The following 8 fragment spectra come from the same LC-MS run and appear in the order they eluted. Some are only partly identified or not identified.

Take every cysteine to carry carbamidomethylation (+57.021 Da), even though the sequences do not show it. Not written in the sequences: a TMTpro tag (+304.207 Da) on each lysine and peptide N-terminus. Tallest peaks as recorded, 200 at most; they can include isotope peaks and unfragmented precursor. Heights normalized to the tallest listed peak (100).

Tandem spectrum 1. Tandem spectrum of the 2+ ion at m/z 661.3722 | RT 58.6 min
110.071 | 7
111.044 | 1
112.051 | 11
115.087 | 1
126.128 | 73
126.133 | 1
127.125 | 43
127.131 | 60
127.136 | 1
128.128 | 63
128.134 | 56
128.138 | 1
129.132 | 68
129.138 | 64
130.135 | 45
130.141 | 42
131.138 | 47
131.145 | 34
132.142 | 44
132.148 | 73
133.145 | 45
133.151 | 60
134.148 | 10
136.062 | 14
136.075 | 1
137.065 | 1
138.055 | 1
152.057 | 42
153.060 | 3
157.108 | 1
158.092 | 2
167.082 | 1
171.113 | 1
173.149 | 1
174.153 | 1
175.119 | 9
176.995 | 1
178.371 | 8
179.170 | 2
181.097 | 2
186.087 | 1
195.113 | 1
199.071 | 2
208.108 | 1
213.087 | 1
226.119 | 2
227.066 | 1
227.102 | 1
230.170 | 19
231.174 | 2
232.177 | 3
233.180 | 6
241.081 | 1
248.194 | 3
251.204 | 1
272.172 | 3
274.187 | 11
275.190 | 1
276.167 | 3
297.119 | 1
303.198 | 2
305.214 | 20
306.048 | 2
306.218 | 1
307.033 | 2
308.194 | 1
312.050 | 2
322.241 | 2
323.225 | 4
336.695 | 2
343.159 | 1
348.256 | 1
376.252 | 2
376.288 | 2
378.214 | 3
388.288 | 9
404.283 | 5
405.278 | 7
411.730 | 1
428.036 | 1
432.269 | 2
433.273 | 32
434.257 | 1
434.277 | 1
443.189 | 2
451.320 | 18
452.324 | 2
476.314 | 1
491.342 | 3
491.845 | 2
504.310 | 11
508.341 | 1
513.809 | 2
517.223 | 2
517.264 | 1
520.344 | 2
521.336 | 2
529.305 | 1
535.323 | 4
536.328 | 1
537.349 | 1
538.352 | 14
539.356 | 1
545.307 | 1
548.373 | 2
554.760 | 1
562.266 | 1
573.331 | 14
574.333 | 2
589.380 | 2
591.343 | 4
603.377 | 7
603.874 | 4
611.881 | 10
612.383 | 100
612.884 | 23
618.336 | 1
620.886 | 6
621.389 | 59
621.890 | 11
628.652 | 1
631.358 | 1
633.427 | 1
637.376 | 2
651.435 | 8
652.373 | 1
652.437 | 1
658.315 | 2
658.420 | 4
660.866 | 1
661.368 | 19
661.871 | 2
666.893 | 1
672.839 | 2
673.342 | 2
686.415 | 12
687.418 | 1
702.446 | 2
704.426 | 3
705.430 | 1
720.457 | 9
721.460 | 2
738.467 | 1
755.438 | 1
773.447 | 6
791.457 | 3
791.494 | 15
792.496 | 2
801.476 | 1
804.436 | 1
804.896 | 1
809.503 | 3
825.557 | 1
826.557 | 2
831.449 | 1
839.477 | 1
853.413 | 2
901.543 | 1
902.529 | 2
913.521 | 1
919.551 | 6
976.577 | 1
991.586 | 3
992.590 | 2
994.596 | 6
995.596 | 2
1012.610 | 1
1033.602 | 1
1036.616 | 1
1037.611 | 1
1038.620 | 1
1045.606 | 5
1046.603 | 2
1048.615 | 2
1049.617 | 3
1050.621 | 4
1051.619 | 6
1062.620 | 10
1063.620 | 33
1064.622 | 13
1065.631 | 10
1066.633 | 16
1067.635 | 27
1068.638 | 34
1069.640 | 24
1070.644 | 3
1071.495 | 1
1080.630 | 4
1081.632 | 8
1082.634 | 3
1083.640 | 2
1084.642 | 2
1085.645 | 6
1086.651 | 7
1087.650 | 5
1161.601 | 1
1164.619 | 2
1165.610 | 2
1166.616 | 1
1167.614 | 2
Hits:
* AGS[+79.9663]AISK | 65%
Annotation: reporter ion (126.128) | reporter ion (126.133) | reporter ion (127.125) | reporter ion (127.131) | reporter ion (127.136) | reporter ion (128.128) | reporter ion (128.134) | reporter ion (128.138) | reporter ion (129.132) | reporter ion (129.138) | reporter ion (130.135) | reporter ion (130.141) | reporter ion (131.138) | reporter ion (131.145) | reporter ion (132.142) | reporter ion (132.148) | reporter ion (133.145) | reporter ion (133.151) | reporter ion (134.148) | whole tag (305.214) | whole tag iso1 (306.218) | a1 (348.256) | b1 (376.252) | a2 (405.278) | b2 (433.273) | b2 iso1 (434.277) | y1 (451.320) | y1 iso1 (452.324) | y2-H2O (520.344) | y2 (538.352) | y2 iso1 (539.356) | b4-H3PO4 (573.331) | b4-H3PO4 iso1 (574.333) | precursor-H3PO4++ (612.383) | precursor-H3PO4++ iso1 (612.884) | y3-H2O (633.427) | y3 (651.435) | precursor-H2O++ (652.373) | y3 iso1 (652.437) | precursor++ (661.368) | precursor++ iso1 (661.871) | b5-H3PO4 (686.415) | b5-H3PO4 iso1 (687.418) | b6-H3PO4 (773.447) | y5-H3PO4 (791.494) | y5-H3PO4 iso1 (792.496) | b6-H2O (853.413)

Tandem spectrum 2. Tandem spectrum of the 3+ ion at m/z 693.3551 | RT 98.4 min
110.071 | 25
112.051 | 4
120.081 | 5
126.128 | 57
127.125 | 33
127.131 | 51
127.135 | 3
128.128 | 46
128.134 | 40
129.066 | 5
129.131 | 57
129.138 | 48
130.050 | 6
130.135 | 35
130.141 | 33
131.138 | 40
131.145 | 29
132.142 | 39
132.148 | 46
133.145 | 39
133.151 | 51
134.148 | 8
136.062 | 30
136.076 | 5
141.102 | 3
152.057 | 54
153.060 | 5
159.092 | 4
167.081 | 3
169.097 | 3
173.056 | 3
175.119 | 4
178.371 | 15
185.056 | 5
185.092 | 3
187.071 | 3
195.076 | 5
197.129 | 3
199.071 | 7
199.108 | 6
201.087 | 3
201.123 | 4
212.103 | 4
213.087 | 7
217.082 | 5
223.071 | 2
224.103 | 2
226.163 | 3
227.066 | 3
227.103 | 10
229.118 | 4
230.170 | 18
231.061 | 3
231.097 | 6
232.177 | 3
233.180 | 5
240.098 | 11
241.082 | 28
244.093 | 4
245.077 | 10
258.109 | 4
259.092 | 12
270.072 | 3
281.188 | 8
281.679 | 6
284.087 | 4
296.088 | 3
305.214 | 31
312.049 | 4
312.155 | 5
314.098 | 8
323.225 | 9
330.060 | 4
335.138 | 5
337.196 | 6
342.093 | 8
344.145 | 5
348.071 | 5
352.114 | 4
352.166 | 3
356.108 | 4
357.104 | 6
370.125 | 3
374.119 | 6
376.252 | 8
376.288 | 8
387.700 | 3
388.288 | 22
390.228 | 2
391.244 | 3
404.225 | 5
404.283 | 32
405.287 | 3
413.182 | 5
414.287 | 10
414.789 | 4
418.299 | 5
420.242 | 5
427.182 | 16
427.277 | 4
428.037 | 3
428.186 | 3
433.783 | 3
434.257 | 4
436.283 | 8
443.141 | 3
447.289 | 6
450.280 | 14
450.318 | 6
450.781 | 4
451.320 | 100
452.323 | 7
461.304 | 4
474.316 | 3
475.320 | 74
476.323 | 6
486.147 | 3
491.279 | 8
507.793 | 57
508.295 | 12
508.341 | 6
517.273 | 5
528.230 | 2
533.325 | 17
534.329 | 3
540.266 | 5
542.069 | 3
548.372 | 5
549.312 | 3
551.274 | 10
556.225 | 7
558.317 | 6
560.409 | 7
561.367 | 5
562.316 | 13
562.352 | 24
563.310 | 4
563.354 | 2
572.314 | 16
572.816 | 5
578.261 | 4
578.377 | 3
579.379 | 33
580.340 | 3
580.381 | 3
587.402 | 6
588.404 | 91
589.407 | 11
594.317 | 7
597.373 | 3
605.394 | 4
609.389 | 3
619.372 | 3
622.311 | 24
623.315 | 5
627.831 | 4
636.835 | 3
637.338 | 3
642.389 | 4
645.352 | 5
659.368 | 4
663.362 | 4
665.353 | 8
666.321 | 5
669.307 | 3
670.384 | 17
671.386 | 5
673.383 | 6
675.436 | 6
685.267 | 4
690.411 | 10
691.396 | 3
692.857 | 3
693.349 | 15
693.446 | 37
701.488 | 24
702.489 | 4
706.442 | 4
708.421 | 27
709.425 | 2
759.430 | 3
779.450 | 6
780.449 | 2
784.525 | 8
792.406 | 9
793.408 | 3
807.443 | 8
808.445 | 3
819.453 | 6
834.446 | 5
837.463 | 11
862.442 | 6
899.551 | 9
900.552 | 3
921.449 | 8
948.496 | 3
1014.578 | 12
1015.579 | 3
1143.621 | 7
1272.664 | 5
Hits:
* VAILT[+79.9663]DDEEEQK | 99%
Intensity explained: 54%
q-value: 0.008
Order taken from the database: T5-E8
Annotation: reporter ion (126.128) | reporter ion (127.125) | reporter ion (127.131) | reporter ion (127.135) | reporter ion (128.128) | reporter ion (128.134) | reporter ion (129.131) | reporter ion (129.138) | reporter ion (130.135) | reporter ion (130.141) | reporter ion (131.138) | reporter ion (131.145) | reporter ion (132.142) | reporter ion (132.148) | reporter ion (133.145) | reporter ion (133.151) | reporter ion (134.148) | y1++ (226.163) | y2-NH3++ (281.679) | whole tag (305.214) | internal-DEE-H2O (356.108) | internal-DEE (374.119) | a1 (376.288) | b1 (404.283) | b1 iso1 (405.287) | y1 (451.320) | y1 iso1 (452.323) | b2 (475.320) | b2 iso1 (476.323) | a3 (560.409) | y2-H2O (561.367) | y2-NH3 (562.352) | y2-NH3 iso1 (563.354) | y2 (579.379) | y2 iso1 (580.381) | b3 (588.404) | b3 iso1 (589.407) | y3-H2O (690.411) | y3-NH3 (691.396) | b4 (701.488) | b4 iso1 (702.489) | y3 (708.421) | y3 iso1 (709.425) | b5-H3PO4 (784.525) | y4-H2O (819.453) | y4 (837.463) | b6-H3PO4 (899.551) | b6-H3PO4 iso1 (900.552) | y5-H2O (948.496) | b7-H3PO4 (1014.578) | b7-H3PO4 iso1 (1015.579) | b8-H3PO4 (1143.621) | b9-H3PO4 (1272.664)

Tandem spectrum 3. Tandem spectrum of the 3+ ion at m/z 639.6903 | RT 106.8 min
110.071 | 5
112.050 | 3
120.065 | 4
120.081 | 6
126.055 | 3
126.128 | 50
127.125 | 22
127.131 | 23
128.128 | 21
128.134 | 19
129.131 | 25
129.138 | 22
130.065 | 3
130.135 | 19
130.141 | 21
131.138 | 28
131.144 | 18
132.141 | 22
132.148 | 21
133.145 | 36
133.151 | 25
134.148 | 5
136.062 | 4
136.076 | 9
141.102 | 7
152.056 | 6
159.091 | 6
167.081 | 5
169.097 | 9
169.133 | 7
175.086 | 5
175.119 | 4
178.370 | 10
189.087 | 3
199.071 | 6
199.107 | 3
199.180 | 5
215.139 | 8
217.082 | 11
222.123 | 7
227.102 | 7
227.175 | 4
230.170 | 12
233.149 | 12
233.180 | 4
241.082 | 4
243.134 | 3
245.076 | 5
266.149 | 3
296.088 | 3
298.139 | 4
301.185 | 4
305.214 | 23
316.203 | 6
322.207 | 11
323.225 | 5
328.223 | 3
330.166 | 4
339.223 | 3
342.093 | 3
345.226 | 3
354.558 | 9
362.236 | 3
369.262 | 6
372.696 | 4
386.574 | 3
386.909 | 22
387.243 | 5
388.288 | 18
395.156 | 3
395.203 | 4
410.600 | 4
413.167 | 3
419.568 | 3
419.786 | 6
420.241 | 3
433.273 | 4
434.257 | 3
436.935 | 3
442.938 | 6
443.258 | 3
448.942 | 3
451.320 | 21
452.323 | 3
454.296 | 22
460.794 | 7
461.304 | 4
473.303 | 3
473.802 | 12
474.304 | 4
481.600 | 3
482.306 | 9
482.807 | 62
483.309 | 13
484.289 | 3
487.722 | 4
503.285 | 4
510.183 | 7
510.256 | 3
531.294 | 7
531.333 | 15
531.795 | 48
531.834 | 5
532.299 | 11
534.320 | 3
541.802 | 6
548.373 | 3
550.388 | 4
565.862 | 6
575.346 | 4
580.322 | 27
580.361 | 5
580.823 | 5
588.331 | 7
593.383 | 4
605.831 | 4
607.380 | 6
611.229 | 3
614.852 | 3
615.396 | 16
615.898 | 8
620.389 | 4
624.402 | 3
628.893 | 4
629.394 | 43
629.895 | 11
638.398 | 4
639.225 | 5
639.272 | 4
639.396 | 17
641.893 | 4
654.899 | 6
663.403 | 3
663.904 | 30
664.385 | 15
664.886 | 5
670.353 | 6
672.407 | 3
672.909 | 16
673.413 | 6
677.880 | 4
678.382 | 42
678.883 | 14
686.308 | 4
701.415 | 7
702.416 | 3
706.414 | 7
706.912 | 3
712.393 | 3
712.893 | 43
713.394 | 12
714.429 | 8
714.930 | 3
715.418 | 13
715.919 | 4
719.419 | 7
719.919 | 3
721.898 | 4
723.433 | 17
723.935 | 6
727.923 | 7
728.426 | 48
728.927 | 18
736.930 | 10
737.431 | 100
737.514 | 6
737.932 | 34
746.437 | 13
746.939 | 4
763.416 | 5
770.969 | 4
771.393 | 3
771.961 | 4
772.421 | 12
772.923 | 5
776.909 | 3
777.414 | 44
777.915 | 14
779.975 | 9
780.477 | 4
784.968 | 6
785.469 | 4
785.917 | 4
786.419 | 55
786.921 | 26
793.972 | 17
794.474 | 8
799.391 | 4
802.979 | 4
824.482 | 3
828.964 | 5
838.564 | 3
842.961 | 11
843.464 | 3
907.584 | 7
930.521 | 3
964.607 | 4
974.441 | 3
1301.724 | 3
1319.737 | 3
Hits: no peptide assigned

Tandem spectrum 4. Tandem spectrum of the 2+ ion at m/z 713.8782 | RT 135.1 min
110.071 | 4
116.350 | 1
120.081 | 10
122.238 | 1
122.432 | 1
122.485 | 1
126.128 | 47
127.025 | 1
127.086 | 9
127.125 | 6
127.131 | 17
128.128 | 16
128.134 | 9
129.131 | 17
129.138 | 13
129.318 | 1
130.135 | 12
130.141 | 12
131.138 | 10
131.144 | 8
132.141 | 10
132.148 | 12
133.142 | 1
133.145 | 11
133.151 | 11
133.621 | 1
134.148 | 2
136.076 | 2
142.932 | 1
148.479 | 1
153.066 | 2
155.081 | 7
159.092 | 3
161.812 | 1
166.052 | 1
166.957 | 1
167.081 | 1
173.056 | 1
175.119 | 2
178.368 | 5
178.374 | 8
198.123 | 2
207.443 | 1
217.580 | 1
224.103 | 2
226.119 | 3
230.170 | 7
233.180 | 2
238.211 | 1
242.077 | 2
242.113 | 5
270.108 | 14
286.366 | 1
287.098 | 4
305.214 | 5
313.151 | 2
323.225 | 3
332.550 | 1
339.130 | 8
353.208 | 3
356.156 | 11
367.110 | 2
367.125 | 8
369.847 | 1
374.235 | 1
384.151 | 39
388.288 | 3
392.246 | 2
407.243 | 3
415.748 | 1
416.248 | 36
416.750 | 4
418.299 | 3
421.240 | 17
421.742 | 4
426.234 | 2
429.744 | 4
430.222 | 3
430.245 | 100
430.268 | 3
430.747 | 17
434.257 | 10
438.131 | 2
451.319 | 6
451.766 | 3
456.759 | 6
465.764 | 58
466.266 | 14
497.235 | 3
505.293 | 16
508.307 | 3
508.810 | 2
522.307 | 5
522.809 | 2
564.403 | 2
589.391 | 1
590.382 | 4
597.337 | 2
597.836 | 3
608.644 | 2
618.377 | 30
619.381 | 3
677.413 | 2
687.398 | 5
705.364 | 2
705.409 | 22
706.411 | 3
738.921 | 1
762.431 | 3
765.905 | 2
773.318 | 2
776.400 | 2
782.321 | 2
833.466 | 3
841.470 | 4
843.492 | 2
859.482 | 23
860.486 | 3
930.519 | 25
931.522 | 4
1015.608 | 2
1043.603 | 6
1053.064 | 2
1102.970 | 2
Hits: unassigned

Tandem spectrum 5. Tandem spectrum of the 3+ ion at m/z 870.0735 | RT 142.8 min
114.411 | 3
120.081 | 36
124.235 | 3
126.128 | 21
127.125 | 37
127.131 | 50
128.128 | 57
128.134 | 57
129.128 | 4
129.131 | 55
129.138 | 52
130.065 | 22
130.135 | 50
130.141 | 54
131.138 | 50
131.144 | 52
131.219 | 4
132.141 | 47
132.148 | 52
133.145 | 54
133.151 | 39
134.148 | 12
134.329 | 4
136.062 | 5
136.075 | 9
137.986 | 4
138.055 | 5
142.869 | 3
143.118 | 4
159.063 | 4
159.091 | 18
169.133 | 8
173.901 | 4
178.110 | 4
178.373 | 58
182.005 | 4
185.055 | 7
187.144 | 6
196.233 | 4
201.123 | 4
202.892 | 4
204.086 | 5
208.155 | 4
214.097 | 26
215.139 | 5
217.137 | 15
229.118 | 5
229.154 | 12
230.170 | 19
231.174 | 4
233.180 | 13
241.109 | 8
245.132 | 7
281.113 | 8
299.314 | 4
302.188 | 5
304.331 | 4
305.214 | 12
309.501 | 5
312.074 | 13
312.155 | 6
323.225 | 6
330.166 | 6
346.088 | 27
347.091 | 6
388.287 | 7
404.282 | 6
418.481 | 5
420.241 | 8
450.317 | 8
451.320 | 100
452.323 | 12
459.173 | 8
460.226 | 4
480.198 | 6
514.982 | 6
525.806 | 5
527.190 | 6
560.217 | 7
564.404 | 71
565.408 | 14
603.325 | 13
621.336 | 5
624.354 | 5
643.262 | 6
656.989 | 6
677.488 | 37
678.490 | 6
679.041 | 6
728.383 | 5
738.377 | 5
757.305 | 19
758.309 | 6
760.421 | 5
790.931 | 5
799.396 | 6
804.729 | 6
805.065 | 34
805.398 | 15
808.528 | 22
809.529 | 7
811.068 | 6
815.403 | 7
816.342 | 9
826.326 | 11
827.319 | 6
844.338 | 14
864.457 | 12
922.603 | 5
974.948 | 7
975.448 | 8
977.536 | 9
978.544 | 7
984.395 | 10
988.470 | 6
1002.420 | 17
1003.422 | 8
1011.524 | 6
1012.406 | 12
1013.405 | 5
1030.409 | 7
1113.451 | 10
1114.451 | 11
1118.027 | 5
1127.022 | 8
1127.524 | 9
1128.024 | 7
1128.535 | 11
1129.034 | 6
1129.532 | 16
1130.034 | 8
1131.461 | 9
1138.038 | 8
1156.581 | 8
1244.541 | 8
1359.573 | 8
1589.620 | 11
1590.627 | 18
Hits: unassigned

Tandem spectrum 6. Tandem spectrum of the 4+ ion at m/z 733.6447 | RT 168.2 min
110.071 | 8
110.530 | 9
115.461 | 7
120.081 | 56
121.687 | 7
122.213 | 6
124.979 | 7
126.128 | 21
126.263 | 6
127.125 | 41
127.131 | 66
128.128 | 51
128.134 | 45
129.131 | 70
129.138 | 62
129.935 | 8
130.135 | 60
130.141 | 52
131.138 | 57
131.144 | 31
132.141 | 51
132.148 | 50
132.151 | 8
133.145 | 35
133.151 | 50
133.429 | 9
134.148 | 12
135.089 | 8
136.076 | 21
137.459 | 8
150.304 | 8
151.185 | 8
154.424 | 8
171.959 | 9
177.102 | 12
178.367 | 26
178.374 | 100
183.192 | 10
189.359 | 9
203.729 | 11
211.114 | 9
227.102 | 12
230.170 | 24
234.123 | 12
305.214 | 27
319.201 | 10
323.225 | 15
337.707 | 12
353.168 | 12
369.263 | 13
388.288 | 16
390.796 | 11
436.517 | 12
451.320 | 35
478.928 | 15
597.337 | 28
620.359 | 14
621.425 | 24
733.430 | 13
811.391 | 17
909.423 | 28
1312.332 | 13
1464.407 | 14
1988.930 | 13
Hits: not identified

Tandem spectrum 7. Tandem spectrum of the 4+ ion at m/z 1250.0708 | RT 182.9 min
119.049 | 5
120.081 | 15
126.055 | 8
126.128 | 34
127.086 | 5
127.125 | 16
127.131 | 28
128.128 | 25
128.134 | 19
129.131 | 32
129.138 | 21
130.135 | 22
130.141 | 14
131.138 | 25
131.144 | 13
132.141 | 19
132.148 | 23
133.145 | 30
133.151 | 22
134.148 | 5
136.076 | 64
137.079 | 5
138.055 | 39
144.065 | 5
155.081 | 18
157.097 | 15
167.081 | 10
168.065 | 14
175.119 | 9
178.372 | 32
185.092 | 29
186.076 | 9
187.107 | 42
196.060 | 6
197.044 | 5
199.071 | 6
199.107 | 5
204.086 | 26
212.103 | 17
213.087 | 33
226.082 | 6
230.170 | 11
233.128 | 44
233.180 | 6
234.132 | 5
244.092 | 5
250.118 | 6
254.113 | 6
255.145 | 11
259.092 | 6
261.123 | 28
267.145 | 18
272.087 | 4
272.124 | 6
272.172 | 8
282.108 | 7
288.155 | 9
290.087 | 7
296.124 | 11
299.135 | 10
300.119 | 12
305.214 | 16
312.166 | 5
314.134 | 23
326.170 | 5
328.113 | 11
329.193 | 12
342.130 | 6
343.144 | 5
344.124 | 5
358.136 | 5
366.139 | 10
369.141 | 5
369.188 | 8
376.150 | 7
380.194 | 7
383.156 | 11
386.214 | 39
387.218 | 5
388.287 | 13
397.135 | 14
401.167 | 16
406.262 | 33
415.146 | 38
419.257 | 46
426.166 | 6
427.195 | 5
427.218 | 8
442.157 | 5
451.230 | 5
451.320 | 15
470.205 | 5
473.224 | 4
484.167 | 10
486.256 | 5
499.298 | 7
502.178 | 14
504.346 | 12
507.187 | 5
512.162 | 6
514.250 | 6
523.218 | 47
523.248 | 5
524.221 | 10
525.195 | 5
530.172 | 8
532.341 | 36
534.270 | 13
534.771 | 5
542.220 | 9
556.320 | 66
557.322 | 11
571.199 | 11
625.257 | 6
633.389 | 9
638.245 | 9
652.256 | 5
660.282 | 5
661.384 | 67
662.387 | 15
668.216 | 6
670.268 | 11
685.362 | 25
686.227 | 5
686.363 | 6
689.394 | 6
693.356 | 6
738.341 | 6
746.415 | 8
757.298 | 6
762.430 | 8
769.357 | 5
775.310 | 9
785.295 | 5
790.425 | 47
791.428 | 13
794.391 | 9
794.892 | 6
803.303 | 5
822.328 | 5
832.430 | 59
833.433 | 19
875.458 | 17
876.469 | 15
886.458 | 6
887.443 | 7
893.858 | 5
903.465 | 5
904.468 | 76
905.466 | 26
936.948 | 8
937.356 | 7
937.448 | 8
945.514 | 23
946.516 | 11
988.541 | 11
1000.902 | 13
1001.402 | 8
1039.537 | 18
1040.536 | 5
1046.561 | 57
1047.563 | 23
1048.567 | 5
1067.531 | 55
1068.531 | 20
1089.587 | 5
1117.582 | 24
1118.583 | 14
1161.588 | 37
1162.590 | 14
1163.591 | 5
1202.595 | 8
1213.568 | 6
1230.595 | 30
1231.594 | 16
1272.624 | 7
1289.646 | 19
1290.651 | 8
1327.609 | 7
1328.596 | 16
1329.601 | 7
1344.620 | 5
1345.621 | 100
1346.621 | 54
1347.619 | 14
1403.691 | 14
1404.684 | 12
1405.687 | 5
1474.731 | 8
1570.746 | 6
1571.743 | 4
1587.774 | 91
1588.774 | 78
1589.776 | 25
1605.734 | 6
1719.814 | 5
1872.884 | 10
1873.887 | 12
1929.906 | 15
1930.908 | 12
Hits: unidentified

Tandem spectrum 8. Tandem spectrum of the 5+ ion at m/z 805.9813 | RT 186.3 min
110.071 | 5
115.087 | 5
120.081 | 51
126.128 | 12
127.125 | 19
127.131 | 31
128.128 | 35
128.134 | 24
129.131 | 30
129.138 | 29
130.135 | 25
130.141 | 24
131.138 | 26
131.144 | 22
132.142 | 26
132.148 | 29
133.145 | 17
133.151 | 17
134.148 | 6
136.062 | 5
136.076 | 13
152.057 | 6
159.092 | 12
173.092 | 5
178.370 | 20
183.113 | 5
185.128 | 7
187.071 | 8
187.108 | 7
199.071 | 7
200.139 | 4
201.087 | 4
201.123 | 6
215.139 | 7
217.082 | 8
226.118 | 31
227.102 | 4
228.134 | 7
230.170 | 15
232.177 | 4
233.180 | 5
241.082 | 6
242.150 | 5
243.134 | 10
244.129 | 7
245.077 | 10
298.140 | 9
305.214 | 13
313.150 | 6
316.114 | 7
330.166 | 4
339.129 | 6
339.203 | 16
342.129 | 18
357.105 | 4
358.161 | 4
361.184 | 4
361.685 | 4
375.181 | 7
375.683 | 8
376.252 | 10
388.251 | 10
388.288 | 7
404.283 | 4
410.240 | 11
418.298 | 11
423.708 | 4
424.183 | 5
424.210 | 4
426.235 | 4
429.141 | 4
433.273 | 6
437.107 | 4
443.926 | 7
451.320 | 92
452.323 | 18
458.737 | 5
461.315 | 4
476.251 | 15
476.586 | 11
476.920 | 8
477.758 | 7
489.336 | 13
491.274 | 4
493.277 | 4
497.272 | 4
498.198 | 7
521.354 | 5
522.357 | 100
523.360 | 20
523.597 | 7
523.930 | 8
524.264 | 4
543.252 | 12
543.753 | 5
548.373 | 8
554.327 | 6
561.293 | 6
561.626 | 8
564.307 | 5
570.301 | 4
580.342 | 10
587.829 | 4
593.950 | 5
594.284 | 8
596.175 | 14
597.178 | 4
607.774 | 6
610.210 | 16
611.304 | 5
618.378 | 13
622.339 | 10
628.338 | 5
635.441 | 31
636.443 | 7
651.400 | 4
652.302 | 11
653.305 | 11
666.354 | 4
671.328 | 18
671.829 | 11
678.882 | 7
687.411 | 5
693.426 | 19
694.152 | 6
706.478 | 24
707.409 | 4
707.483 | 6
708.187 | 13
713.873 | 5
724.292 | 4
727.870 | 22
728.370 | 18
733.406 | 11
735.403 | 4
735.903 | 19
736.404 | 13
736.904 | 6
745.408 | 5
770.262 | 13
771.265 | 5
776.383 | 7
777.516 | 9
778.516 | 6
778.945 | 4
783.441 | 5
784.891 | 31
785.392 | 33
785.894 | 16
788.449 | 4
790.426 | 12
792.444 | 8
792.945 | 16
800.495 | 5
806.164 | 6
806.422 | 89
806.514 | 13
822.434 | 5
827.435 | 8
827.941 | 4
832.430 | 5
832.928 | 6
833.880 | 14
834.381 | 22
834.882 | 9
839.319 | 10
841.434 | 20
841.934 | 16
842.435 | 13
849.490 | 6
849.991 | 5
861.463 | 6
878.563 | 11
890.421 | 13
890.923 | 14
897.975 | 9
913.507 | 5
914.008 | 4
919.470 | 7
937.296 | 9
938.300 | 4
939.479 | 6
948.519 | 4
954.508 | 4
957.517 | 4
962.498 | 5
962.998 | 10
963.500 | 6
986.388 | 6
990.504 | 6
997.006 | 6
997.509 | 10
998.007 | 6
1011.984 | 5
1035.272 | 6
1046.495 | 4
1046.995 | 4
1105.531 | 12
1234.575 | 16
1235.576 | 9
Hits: no reliable match

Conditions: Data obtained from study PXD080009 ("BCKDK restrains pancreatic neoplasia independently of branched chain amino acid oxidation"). Taxon: Mus musculus. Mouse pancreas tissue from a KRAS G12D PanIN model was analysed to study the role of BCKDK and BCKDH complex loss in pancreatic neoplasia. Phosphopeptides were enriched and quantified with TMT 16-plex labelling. Pancreas ground under liquid nitrogen, lysed with SDC, S-trap tryptic digestion, TMTpro 16-plex labelling, Fe-NTA phosphopeptide enrichment, nanoLC Orbitrap Fusion Lumos with FAIMS, DDA hrMS2. Sample conditions: material: pancreas tissue; extract: phosphopeptide enrichment (Fe-NTA). The enzyme used for digestion was trypsin. MS/MS on Orbitrap Fusion Lumos, fragmentation by HCD.